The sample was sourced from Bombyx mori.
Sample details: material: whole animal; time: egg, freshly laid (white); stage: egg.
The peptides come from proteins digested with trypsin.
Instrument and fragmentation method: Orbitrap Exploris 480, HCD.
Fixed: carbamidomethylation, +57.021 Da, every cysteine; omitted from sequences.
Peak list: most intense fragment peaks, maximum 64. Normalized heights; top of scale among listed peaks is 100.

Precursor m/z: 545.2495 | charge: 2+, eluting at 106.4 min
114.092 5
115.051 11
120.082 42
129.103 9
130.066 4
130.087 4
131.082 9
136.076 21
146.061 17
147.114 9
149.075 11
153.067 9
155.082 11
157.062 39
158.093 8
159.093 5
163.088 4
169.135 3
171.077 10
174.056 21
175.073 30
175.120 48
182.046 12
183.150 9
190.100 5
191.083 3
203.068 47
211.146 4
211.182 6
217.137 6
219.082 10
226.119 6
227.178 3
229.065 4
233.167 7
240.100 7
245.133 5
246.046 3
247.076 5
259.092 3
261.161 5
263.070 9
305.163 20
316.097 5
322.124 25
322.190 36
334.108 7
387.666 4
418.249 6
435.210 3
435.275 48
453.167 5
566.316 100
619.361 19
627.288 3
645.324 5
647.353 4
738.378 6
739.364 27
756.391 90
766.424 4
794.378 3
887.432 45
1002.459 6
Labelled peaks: 175.120 y1 +R | 322.190 y2 +F | 435.275 y3 +I | 566.316 y4 +M | 756.391 y5 +W(kyn) | 887.432 y6 +M | 1002.459 y7 +D | 203.068 b2 +SD | 334.108 b3 +M | 158.093 y1-NH3 | 305.163 y2-NH3 | 418.249 y3-NH3 | 739.364 y5-NH3 | 316.097 b3-H2O | 175.073 a2 | 217.137 int MI-CO | 219.082 int DM-CO | 233.167 int IF-CO | 245.133 int MI | 247.076 int DM | 261.161 int IF | 322.124 int MW(kyn) | 435.210 int W(kyn)MI | 453.167 int MW(kyn)M | 120.082 immonium F | 159.093 immonium W
Putative peptide: SDMW(kyn)MIFR
P(correct): 90%
Not ruled out: none found
Modifications: oxidation to kynurenine on W4; Theoretical neutral mass: 1088.4783 Da; Precursor error: +5.6 ppm; Cleavages seen: 7 of 7; Precursor neutral mass: 1088.484 Da